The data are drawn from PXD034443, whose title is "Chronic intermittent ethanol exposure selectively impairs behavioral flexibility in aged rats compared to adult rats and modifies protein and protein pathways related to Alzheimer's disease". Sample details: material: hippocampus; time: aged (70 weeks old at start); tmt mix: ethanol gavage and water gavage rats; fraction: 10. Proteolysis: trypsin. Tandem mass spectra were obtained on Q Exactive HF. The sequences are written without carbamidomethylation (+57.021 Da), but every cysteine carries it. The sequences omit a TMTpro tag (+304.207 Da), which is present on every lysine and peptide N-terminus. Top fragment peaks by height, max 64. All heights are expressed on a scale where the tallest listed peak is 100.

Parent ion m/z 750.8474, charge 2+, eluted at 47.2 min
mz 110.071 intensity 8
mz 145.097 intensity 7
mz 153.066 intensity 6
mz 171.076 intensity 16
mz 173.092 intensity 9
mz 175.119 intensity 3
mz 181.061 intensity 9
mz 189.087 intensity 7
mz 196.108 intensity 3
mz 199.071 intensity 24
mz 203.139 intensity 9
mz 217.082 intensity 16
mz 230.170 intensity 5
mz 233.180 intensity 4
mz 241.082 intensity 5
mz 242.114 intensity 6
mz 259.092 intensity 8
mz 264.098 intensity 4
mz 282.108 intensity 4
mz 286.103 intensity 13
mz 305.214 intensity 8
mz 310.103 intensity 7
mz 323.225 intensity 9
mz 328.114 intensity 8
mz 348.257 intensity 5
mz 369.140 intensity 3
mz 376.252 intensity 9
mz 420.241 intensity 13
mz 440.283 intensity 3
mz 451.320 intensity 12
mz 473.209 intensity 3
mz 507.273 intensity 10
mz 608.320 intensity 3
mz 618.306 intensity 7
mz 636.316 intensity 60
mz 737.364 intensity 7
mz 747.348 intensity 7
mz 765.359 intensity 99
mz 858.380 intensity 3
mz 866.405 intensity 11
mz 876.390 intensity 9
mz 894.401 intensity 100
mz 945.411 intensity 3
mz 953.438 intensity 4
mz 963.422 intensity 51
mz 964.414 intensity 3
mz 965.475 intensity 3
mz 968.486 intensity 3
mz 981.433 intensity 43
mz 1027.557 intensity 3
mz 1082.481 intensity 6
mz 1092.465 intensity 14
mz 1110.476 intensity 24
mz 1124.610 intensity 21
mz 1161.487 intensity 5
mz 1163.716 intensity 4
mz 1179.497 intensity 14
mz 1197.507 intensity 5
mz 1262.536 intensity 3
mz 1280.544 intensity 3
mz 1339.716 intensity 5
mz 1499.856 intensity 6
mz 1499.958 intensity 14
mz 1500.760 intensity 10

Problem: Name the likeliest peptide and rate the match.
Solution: {"DSEEESESTAL": "99%"}

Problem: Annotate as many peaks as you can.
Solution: 145.097 [int. TA-CO], 171.076 [int. ST-H2O], 173.092 [int. TA], 189.087 [int. ST], 199.071 [int. SE-H2O], 203.139 [y2+], 217.082 [int. SE], 241.082 [int. EE-H2O], 259.092 [int. EE], 305.214 [tag ion], 420.241 [b1+], 507.273 [b2+], 608.320 [a3+], 618.306 [b3-H2O+], 636.316 [b3+], 737.364 [a4+], 747.348 [b4-H2O+], 765.359 [b4+], 866.405 [a5+], 876.390 [b5-H2O+], 894.401 [b5+], 953.438 [a6+], 963.422 [b6-H2O+], 981.433 [b6+], 1082.481 [a7+], 1092.465 [b7-H2O+], 1110.476 [b7+], 1179.497 [b8-H2O+], 1197.507 [b8+], 1280.544 [b9-H2O+]

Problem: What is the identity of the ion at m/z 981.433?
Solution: The peak at m/z 981.433 is the ion b6+, which here means the first 6 residues (DSEEES), charge 1+.